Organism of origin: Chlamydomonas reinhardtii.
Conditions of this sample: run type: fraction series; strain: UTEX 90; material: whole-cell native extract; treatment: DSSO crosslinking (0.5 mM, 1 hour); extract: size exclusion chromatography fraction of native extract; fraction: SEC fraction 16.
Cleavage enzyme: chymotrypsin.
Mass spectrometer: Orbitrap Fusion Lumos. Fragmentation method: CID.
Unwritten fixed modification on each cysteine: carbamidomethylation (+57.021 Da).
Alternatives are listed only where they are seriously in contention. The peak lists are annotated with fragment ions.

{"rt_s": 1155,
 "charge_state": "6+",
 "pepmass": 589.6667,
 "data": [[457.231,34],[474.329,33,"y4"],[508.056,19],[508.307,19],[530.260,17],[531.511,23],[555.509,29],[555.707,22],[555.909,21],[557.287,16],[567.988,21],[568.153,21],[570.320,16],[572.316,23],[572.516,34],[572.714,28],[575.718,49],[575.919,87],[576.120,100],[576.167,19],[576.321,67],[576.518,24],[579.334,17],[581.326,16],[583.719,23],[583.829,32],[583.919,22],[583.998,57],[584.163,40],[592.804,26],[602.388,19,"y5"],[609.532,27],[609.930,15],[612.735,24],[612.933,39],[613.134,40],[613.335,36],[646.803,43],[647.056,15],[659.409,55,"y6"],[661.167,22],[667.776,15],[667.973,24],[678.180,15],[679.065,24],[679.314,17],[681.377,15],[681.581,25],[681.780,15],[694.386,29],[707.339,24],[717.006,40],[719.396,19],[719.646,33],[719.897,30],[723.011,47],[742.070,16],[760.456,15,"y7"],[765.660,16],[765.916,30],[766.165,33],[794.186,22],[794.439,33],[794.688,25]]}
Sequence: AKKGKVVVEGVNQGQKHLKPKM(ox)ENETGQIKTL
Reliability: toss-up, 60%
Neutral mass: 3531.957 Da